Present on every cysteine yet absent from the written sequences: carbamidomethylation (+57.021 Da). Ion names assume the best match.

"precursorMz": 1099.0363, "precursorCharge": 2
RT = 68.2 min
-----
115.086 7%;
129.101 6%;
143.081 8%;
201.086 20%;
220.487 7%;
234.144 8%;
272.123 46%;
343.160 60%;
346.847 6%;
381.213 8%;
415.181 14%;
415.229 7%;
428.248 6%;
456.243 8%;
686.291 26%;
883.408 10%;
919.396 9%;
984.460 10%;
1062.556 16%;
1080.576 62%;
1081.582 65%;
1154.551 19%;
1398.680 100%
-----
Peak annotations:
y13 1398.680
b4 343.160
b3 272.123
b7 686.291
internal AE 201.086
y11 1154.551
internal AIDD 415.181
y8 883.408
y9 984.460
b2 143.081
y2 234.144
b5 456.243
y3 381.213
a2 115.086
internal IPFG 415.229
a5 428.248
y1-H2O 129.101
Proposed peptide: AAEAIDDIPFGITSNSDVFSK - very high
Modifications: none; Mass error: -0.3 ppm; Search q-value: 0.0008; Protein: Protein disulfide-isomerase (P4HB, P07237); Location: 175-195; Organism: Homo sapiens; Measured neutral mass: 2196.058 Da

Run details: The material is from Homo sapiens. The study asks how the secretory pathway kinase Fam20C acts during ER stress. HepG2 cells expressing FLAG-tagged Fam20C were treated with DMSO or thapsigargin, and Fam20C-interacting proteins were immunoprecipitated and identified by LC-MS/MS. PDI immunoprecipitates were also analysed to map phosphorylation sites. enzyme=trypsin. The peptide ions were fragmented by HCD; the mass spectrometer was Q Exactive.